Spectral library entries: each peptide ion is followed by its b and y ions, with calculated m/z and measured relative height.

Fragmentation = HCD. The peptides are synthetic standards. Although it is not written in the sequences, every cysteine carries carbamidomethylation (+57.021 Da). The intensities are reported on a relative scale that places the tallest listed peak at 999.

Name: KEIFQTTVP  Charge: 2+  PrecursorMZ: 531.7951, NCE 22
116.071	659	y1
215.139	92	y2
474.263	110	b8^2+
848.451	236	b7
947.520	999	b8

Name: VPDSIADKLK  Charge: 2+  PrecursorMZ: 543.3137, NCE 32
147.113	64	y1
197.128	47	b2
260.197	34	y2
312.155	25	b3
344.224	2	y6^2+
387.740	12	y7^2+
388.292	54	y3
399.187	17	b4
445.253	22	y8^2+
470.261	2	b9^2+
493.779	999	y9^2+
503.319	29	y4
512.271	8	b5
574.356	108	y5
583.309	5	b6
687.440	37	y6
698.336	13	b7
774.472	122	y7
826.430	9	b8
889.499	163	y8
939.515	12	b9
986.552	83	y9

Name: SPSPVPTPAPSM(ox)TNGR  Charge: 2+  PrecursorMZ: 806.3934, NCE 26
185.092	63	b2
272.124	50	b3
369.177	48	b4
468.245	535	b5
473.724	186	y9^2+
572.774	474	y11^2+
666.346	103	b7
670.835	252	y13^2+
714.351	263	y14^2+
762.877	51	y15^2+
778.351	123	y7
946.441	352	y9
1144.542	999	y11
1340.663	43	y13

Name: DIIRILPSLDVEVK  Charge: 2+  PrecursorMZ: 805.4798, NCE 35
147.113	541	y1
229.118	216	b2
246.181	746	y2
342.202	29	b3
375.224	188	y3
411.266	26	b7^2+
443.748	4	y8^2+
454.782	33	b8^2+
474.292	283	y4
498.303	97	b4
511.324	19	b9^2+
568.837	85	b10^2+
589.319	54	y5
611.388	94	b5
618.372	40	b11^2+
634.882	6	y11^2+
682.893	15	b12^2+
691.424	13	y12^2+
702.403	14	y6
724.472	735	b6
747.966	110	y13^2+
789.435	16	y7
821.524	10	b7
886.488	133	y8
908.556	159	b8
999.572	29	y9
1021.640	127	b9
1112.656	23	y10
1136.667	999	b10
1235.736	131	b11
1268.757	4	y11
1364.778	159	b12
1463.847	7	b13

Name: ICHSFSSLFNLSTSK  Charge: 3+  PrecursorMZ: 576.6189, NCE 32
147.113	114	y1
234.145	216	y2
249.610	3	b4^2+
268.158	10	y5^2+
274.122	26	b2
323.144	16	b5^2+
325.179	13	y6^2+
335.193	282	y3
366.660	29	b6^2+
398.714	102	y7^2+
410.176	47	b7^2+
411.181	155	b3
422.225	726	y4
455.256	16	y8^2+
466.718	36	b8^2+
498.213	148	b4
535.309	503	y5
597.274	37	b10^2+
645.281	155	b5
649.352	999	y6
653.816	12	b11^2+
727.867	8	y13^2+
732.313	128	b6
796.420	950	y7
807.883	10	y14^2+
819.345	330	b7
909.504	94	y8
932.429	183	b8
996.536	48	y9
1079.498	42	b9
1083.568	19	y10
1193.541	29	b10
1230.636	5	y11
1317.668	7	y12

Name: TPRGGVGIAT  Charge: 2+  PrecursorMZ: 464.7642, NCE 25
120.066	244	y1
191.103	367	y2
199.108	2	b2
313.174	16	b7^2+
355.209	16	b3
361.208	11	y4
369.716	215	b8^2+
405.235	156	b9^2+
414.240	9	y9^2+
460.277	2	y5
469.252	5	b5
568.320	62	b6
625.342	396	b7
730.421	3	y8
738.426	999	b8
809.463	346	b9
827.473	8	y9

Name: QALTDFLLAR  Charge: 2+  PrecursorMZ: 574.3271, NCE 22
175.119	157	y1
200.103	475	b2
246.156	478	y2
310.200	6	y5^2+
313.187	349	b3
359.240	599	y3
414.235	57	b4
418.237	229	y7^2+
472.324	485	y4
474.779	224	y8^2+
529.262	55	b5
619.393	767	y5
676.330	16	b6
734.420	904	y6
789.414	25	b7
835.467	999	y7
902.498	17	b8
948.551	711	y8
973.535	8	b9
1019.588	96	y9